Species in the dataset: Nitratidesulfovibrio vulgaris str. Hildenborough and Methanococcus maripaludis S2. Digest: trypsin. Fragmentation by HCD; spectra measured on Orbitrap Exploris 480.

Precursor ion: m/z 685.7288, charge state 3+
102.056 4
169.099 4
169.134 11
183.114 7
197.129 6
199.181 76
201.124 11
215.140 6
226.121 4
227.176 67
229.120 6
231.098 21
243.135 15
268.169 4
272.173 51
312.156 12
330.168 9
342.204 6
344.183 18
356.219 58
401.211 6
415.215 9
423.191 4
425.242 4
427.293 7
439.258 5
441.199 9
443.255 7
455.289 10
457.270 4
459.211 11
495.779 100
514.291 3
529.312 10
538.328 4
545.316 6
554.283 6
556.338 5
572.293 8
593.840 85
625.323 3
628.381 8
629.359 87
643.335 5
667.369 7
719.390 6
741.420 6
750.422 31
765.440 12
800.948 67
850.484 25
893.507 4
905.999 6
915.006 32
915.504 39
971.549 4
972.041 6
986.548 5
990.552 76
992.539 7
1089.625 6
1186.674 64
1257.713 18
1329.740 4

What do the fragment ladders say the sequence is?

Given a precursor m/z of 685.7288 and a charge of 3+, the neutral mass equals 2054.165 Da.

y-ion series, C-terminus onward, starting at 19.018 (water plus a proton):
y2 272.173: +253.155 = a gap that may be P + R (this step gives no order)
y4 529.312: +257.139 = a gap that may be E + K, or R + T (this step gives no order)
y5 628.381: +99.069 = V
y6 765.440: +137.059 = H
y7 893.507: +128.067 = Q
y8 990.552: +97.045 = P
y9 1089.625: +99.073 = V
y10 1186.674: +97.049 = P
y11 1257.713: +71.039 = A
Delta mass, final y ion to intact peptide (MH+): 797.46 = residues left unassigned

The b series goes from the N-terminus, and its starting value is a proton (1.007):
b2 227.176: +226.169 = maybe L/I + L/I
b3 356.219: +129.043 = E
b4 455.289: +99.070 = V
b5 556.338: +101.049 = T

b 556.338 plus y 1257.713 differs from the neutral mass plus two protons by 242.13 = a gap that may be E + L/I, or K + N (this step gives no order)

Partial sequence: [226.169]EVT[242.13]APVPQHV[257.139][253.155].

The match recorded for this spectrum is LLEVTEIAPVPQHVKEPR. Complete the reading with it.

LL weighs 226.168, for the gap of 226.169.
EI weighs 242.127, for the gap of 242.13.
KE weighs 257.138, for the gap of 257.139.
PR weighs 253.154, for the gap of 253.155.
Its calculated mass is 2054.152 Da, and the precursor gives 2054.165.

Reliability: 99%
Explained peaks: E immonium 102.056; int(AP) 169.099; int(PV-CO) 169.134; int(VT-H2O) 183.114; int(PV) 197.129; a2 199.181; int(VT) 201.124; int(LE-CO) 215.140; int(PQ) 226.121; b2 227.176; int(EV) 229.120; int(TE) 231.098; int(LE) 243.135; int(APV) 268.169; y2 272.173; int(EVT-H2O) 312.156; int(EVT) 330.168; int(LEV) 342.204; int(TEI) 344.183; b3 356.219; a4 427.293; int(LEVT) 443.255; b4 455.289; int(EVTE) 459.211; y8 2+ 495.779; y4 529.312; b5-H2O 538.328; y9 2+ 545.316; b5 556.338; y10 2+ 593.840; y5 628.381; y11 2+ 629.359; b6-H2O 667.369; int(PQHVKE) 719.390; y13-H2O 2+ 741.420; y13 2+ 750.422; y6 765.440; y14 2+ 800.948; y15 2+ 850.484; y7 893.507; y16-H2O 2+ 905.999; y16 2+ 915.006; y16 2+ isotope 915.504; y17 2+ 971.549; y8 990.552; y9 1089.625; y10 1186.674; y11 1257.713